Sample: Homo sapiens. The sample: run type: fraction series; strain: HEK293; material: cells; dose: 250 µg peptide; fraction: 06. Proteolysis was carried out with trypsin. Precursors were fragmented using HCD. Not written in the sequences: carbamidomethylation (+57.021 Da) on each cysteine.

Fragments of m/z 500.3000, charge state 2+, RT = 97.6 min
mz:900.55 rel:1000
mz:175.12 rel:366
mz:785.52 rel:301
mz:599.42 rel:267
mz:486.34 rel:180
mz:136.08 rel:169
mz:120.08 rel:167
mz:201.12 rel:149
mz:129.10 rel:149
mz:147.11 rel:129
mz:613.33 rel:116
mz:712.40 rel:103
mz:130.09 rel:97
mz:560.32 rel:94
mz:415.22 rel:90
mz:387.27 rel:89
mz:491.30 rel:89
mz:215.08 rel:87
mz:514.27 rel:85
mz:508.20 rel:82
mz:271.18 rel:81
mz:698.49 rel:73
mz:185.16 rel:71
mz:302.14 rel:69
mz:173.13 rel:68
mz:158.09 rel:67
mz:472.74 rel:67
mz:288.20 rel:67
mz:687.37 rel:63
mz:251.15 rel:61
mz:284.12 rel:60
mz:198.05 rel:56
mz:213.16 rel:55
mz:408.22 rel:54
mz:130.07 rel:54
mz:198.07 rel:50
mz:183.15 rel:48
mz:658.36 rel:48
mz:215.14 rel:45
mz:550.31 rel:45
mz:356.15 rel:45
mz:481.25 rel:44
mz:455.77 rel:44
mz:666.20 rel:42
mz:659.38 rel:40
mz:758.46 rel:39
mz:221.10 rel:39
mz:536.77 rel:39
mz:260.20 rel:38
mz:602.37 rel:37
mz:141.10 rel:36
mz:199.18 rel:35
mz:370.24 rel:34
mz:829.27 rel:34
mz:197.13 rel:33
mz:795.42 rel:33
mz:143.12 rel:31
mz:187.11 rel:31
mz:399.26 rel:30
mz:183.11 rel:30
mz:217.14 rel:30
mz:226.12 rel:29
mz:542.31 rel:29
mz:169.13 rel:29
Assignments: 175.12 y1 +R; 288.20 y2 +L; 387.27 y3 +V; 486.34 y4 +V; 599.42 y5 +I; 698.49 y6 +V; 785.52 y7 +S; 900.55 y8 +D; 158.09 y1-NH3; 271.18 y2-NH3; 370.24 y3-NH3; 185.16 int VI-CO; 187.11 int SV; 213.16 int VI; 284.12 int DSV-H2O; 302.14 int DSV; 415.22 int DSVI
Possible sequences:
  (ac)-GDSVIVVLR (90%)
Modifications: acetylation on the N-terminus; Theoretical neutral mass: 998.5760 Da; Backbone bonds with an ion: 8 of 8; Protein: Small nuclear ribonucleoprotein Sm D2 (SNRPD2, P62316); Position in protein: 103-111; Taxon: Homo sapiens; Neutral mass: 998.585 Da